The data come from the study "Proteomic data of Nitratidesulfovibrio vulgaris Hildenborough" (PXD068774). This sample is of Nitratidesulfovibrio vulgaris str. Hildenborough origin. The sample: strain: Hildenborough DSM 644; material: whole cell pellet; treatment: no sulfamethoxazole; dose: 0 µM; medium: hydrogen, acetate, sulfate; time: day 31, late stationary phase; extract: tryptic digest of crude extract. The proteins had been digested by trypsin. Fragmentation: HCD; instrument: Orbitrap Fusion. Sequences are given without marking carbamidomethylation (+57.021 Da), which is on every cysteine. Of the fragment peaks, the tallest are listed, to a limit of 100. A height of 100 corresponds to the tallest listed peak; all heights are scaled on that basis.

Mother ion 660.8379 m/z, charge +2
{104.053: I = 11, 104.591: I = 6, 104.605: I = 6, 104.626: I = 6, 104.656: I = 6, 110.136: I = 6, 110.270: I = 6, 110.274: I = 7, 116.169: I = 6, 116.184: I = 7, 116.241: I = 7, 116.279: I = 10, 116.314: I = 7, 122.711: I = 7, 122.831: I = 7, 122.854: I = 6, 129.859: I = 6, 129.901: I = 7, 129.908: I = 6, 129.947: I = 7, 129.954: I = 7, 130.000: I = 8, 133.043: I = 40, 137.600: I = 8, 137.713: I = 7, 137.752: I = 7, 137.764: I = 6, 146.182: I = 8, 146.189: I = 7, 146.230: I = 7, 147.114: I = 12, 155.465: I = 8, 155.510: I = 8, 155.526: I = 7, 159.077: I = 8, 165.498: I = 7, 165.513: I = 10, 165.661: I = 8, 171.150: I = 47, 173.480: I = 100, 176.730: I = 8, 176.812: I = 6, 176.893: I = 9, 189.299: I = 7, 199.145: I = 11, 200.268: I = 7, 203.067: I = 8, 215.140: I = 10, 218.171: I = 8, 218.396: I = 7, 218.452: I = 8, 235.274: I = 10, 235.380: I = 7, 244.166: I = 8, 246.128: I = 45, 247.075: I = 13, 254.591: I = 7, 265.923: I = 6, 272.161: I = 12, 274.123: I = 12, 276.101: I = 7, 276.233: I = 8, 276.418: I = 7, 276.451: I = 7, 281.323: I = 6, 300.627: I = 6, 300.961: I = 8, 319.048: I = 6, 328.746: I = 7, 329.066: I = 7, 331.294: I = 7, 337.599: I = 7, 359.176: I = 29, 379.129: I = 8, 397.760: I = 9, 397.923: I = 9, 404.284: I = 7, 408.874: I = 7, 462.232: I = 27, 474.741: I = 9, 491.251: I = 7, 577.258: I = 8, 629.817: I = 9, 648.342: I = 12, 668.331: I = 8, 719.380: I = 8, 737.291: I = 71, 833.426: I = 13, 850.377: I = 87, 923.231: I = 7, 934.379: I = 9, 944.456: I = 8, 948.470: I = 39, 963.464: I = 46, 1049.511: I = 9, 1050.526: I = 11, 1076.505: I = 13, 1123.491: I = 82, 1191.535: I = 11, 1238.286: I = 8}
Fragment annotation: 147.114 [y1 +K]; 1049.511 [y10]; 215.140 [b2 +TI]; 272.161 [b3 +G]; 244.166 [a3]; 104.053 [imm M]
Proposed peptides:
- TIGAVNGMVAEMK - 80%
Measured neutral mass: 1319.661 Da
Probable co-eluting peptide: VVCIICDTGER (2+), giving 199.145 [b2]; 359.176 [b3]; 462.232 [y4]; 577.258 [y5]; 737.291 [y6]; 850.377 [y7]; 1123.491 [y9]